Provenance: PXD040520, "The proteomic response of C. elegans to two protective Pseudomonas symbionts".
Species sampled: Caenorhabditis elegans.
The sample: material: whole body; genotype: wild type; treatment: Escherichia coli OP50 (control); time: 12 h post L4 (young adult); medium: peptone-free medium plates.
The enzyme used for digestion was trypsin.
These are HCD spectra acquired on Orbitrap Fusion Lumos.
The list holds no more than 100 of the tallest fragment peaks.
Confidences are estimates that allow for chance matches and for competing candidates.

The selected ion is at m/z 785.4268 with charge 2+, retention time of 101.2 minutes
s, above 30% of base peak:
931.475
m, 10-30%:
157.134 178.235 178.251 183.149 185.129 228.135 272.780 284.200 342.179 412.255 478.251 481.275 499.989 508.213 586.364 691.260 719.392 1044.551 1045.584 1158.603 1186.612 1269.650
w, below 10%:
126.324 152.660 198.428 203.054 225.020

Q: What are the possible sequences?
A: AIVQNLPDGLAETTK - 0.99

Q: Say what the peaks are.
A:
157.134: a2
185.129: b2
228.135: internal VQ
284.200: b3
342.179: internal VQN
412.255: b4
478.251: y4
719.392: y7
931.475: y9
1044.551: y10
1158.603: y11
1269.650: y12-NH3

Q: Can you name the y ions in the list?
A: y4, y7, y9, y10 and y11.

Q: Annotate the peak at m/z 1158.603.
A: mz=1158.603; ion=y11; description=the last 11 residues (NLPDGLAETTK), charge 1+

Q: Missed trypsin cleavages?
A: There are none.

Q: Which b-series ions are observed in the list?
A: b2, b3 and b4.